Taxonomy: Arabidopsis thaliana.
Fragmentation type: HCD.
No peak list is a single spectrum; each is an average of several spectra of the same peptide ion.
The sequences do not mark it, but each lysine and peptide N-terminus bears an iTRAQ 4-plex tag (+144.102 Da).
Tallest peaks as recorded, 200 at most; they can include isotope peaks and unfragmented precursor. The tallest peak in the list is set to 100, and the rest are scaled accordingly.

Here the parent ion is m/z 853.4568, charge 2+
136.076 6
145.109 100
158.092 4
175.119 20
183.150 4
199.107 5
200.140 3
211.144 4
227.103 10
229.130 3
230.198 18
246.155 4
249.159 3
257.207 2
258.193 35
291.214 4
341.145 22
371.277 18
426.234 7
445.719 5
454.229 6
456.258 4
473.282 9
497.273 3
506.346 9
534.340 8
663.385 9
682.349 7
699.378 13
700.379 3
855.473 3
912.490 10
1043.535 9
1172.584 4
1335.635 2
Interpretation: ILYEMGGVPENIAR (secure)
PTMs: only the fixed ones
Monoisotopic mass: 1704.8991 Da
Bonds covered: 10 of 13
Protein match: Large ribosomal subunit protein uL16c (rpl16, P56793)
Residues the ladder does not order: G7-V8, P9-E10, N11-I12
Interpreted peaks: 136.08 (immonium Y), 145.11 (tag ion), 158.09 (y1-NH3), 175.12 (y1), 199.11 (int(PE-CO)), 227.10 (int(PE)), 229.13 (y2-NH3), 230.20 (a1), 246.16 (y2), 258.19 (b1), 341.15 (int(PEN)), 371.28 (b2), 454.23 (int(PENI)), 456.26 (y4-NH3), 473.28 (y4), 506.35 (a3), 534.34 (b3), 663.39 (b4), 682.35 (y6-NH3), 699.38 (y6), 700.38 (y6 isotope), 855.47 (y8), 912.49 (y9), 1043.54 (y10), 1335.64 (y12)